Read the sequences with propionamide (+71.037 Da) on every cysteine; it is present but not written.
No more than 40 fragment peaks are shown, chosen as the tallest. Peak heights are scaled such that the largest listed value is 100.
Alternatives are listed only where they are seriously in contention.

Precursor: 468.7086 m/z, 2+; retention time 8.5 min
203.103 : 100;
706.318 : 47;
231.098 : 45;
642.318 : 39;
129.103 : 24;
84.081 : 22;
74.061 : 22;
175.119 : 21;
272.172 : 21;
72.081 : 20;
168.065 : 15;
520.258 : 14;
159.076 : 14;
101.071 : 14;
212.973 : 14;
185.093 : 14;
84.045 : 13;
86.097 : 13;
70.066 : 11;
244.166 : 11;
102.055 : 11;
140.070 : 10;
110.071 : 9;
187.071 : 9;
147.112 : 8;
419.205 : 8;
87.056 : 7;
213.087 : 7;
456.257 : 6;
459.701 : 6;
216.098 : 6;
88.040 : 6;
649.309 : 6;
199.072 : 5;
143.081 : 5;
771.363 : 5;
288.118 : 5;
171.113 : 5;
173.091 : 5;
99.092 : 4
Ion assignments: 175.119 y1 +R; 272.172 y2 +P; 419.205 y3 +M[+15.9949]; 520.258 y4 +T; 649.309 y5 +E; 706.318 y6 +G; 231.098 b2 +TE; 288.118 b3 +G; 456.257 y4-CH4SO; 642.318 y6-CH4SO; 771.363 y7-CH4SO; 213.087 b2-H2O; 74.061 a1; 203.103 a2; 459.701 precursor-H2O++; 159.076 internal EG-CO; 187.071 internal EG; 70.066 immonium P; 84.045 immonium E-H2O; 102.055 immonium E
Ranked matches: {"TEGETM[+15.9949]PR": "confident, 99%"}
Molecular formula: C36H61N11O16S
Calculated monoisotopic mass: 935.4018 Da
Intensity explained: 66%
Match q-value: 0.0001
From protein: V-set and immunoglobulin domain-containing protein 1 (VSIG1, Q29RR6)
Protein's organism: Bos taurus

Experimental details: This one is from Bos taurus. Sample conditions: strain: German Holstein; material: kidney cortex and medulla; medium: total mixed ration, 15% crude protein. Protein cleavage by trypsin. The mass spectrometer used for acquisition was Q Exactive HF.